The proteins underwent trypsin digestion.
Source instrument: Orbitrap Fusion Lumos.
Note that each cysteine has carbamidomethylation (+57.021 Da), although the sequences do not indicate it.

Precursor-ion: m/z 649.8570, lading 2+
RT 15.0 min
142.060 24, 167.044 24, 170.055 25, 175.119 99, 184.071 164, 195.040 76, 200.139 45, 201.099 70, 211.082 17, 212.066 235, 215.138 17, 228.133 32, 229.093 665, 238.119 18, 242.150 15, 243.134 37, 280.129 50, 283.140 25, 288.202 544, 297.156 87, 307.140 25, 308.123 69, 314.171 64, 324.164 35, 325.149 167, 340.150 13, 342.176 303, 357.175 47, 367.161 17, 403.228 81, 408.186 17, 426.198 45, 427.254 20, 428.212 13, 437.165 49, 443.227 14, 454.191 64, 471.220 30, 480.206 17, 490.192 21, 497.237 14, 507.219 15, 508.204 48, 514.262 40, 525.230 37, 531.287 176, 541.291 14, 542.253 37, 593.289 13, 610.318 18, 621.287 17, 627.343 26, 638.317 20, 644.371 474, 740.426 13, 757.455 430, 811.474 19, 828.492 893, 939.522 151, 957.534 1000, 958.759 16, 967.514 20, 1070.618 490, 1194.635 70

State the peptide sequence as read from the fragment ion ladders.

Given a precursor m/z of 649.8570 and a charge of 2+, the neutral mass equals 1297.699 Da.

y fragments, read from the C-terminus, starting with one water and one proton (19.018):
y1 175.119: +156.101 = R
y2 288.202: +113.083 = L/I
y3 403.228: +115.026 = D
y4 531.287: +128.059 = Q
y5 644.371: +113.084 = L/I
y6 757.455: +113.084 = L/I
y7 828.492: +71.037 = A
y8 957.534: +129.042 = E
y9 1070.618: +113.084 = L/I
End of the y ladder to MH+: 228.09 = a gap that fits M + P, or N + N (order open)

b series from the N-terminal end, starting value H+ (1.007):
b2 229.093: +228.086 = a gap that fits M + P, or N + N (order open)
b3 342.176: +113.083 = L/I
b4 471.220: +129.044 = E
b5 542.253: +71.033 = A

The steps fix <228.086>LEALLQDLR, where a mass stands for residues that they leave open. L = Leu or Ile.

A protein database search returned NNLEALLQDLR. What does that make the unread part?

The gap of 228.086 is NN, calculated 228.086.
The peptide's calculated mass is 1297.699 Da.

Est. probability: 0.99
Ions assigned: 957.534: y8; 828.492: y7; 229.093: b2; 288.202: y2; 1070.618: y9; 644.371: y5; 757.455: y6; 342.176: b3; 212.066: b2-NH3; 531.287: y4; 325.149: b3-NH3; 939.522: y8-H2O; 175.119: y1; 403.228: y3; 201.099: a2; 314.171: int. LEA; 454.191: b4-NH3; 357.175: int. NLE; 200.139: int. NL-CO; 514.262: y4-NH3; 525.230: b5-NH3; 542.253: b5; 243.134: int. LE; 324.164: b3-H2O; 228.133: int. NL; 471.220: b4; 627.343: y5-NH3; 427.254: int. LEAL; 638.317: b6-NH3; 215.138: int. LE-CO; 211.082: b2-H2O; 242.150: int. LQ; 443.227: a4; 740.426: y6-NH3; 428.212: int. NLEA